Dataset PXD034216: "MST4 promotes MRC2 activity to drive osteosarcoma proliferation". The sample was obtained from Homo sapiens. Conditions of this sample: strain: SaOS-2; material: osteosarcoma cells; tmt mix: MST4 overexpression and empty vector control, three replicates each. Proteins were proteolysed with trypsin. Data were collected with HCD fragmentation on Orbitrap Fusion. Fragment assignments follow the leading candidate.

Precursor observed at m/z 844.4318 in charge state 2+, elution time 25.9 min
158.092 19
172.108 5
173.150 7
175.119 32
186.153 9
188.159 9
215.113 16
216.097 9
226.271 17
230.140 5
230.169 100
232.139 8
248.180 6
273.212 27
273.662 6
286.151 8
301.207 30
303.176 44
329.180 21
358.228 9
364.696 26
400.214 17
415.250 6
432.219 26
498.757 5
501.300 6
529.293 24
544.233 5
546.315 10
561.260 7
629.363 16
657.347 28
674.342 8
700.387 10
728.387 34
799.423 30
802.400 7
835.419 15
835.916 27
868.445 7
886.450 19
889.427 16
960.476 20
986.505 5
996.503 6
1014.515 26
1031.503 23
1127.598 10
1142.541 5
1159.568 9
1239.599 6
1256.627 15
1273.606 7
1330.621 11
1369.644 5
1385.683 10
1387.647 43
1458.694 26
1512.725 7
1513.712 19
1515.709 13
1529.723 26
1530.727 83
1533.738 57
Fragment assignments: 175.119: y1, 232.139: y2, 303.176: y3, 432.219: y4, 561.260: y5, 674.342: y6, 802.400: y7, 889.427: y8, 960.476: y9, 1031.503: y10, 1159.568: y11, 1273.606: y12, 1330.621: y13, 1387.647: y14, 301.207: b1, 358.228: b2, 415.250: b3, 529.293: b4, 657.347: b5, 728.387: b6, 799.423: b7, 886.450: b8, 1014.515: b9, 1127.598: b10, 1256.627: b11, 1385.683: b12, 158.092: y1-NH3, 215.113: y2-NH3, 286.151: y3-NH3, 544.233: y5-NH3, 1142.541: y11-NH3, 1369.644: y14-H2O, 868.445: b8-H2O, 996.503: b9-H2O, 1239.599: b11-NH3, 273.212: a1, 700.387: a6, 835.419: precursor-H2O(2+), 835.916: precursor-NH3(2+), 216.097: SQ internal, 329.180: SQL internal, 400.214: ASQL internal, 230.169: intact tag
Assignment: (tmt)-AGGNQAASQLEEAGR (confidence 0.99)
Modified residues: a TMT 6/10/11-plex tag on the N-terminus | Monoisotopic mass: 1686.8488 Da | Error: +0.1 ppm | Protein: Solute carrier family 38 member 10 (SLC38A10, Q9HBR0) | Protein positions: 678-692 | Precursor neutral mass: 1686.849 Da